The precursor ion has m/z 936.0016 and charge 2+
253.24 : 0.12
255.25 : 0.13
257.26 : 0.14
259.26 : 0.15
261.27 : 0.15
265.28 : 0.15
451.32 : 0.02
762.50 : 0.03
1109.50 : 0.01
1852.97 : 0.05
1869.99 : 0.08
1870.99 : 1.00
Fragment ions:
  451.32 y1
  762.50 y4
  1109.50 b6
  1870.99 parent
ID: (+304.21)-EQWSNC(+57.02)PTIK(+304.21) (weak)
Measured neutral mass: 1869.989 Da

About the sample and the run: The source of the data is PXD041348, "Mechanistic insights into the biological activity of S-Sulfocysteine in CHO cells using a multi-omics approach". Sample source (organism): Cricetulus griseus. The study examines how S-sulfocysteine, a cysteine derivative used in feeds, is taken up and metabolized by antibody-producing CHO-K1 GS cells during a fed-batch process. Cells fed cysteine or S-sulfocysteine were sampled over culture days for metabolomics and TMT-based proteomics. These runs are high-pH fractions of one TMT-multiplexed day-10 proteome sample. Conditions of this sample: run type: fraction series; strain: CHO-K1 GS; material: cells; extract: tryptic peptides, high pH reversed-phase fraction; fraction: fraction 3. Protease: trypsin. The data come from timsTOF Pro.